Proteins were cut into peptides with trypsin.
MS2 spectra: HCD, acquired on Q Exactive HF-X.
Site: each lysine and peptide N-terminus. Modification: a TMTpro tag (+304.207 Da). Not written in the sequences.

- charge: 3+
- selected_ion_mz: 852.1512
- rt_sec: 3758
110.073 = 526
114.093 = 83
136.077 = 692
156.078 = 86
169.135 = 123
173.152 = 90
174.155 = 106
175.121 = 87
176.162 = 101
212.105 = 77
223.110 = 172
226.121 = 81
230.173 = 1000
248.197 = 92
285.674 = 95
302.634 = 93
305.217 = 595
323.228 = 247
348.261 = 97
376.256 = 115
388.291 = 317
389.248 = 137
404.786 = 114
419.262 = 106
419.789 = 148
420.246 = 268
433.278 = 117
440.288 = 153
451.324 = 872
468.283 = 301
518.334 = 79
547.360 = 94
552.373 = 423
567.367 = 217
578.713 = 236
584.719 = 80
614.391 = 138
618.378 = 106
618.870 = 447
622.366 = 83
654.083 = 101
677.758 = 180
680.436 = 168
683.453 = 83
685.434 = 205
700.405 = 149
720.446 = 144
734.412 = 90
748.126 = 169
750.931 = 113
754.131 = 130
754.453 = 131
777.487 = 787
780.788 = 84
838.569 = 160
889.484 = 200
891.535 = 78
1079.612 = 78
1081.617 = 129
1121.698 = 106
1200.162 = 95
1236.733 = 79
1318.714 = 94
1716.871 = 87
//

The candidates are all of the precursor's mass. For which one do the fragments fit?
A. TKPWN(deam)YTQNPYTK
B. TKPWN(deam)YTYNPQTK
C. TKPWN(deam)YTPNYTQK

B fits best.

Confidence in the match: 0.98
Fragment annotation: {"y1": 451.32, "y4": 777.49, "immonium Y": 136.08, "intact tag": 305.22, "b5²⁺": 618.87, "y2": 552.37, "b9²⁺": 889.48, "y3": 680.44, "b2": 838.57, "b6²⁺": 700.41, "b2²⁺": 419.79, "y4²⁺": 389.25, "b7²⁺": 750.93, "b4": 1121.70, "y8": 1318.71, "y11": 1716.87, "b5": 1236.73, "y5": 891.54}